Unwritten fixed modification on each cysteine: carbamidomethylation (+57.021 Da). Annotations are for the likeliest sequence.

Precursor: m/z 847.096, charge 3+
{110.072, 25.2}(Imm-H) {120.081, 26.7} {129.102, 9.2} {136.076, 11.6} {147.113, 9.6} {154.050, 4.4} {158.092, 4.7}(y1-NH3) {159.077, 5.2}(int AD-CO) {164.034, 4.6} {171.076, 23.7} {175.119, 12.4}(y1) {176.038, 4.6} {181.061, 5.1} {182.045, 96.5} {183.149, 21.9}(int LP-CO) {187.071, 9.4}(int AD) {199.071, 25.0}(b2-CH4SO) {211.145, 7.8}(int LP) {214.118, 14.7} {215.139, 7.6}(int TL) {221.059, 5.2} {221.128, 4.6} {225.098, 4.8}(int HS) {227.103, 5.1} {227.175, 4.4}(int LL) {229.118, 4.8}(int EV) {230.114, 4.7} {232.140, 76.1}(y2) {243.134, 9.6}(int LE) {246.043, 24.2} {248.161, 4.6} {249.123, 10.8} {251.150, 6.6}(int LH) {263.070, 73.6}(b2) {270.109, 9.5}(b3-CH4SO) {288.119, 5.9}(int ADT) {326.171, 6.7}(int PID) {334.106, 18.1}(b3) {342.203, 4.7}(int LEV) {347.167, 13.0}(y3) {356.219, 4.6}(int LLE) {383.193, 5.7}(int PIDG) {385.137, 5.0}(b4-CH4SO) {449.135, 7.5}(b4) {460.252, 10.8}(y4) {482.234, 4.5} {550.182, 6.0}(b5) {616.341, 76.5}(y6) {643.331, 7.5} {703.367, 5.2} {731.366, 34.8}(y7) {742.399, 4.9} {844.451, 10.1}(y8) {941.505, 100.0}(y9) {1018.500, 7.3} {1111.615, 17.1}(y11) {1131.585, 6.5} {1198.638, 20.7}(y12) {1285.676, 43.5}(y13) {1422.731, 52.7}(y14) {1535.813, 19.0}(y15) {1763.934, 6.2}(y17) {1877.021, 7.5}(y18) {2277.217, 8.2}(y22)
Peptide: DM(ox)ADTLLEVLHSSGLPIDGVLDGR
Chance of being right: 99%
Also possible: -
PTMs: oxidation on M2 | Calculated monoisotopic mass: 2538.2636 Da | Matched intensity: 72% | Backbone bonds with an ion: 19 of 23 | Order not fixed by the main ion series: D1-M2, E8-V9, G14-L15, G19-V20

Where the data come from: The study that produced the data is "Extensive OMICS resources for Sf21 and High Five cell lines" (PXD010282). Species listed for the study: Spodoptera frugiperda and Trichoplusia ni. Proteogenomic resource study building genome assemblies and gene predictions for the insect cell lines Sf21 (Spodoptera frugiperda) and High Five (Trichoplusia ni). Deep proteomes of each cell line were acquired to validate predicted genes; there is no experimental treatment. Sample details: strain: Sf21; material: cells; extract: tryptic peptides, high pH reversed-phase prefractionated; method: MaxQuant Andromeda peak list, HCD FTMS. Digested with trypsin. The peak lists were processed by MaxQuant, which moves fragments of known charge to their 1+ m/z.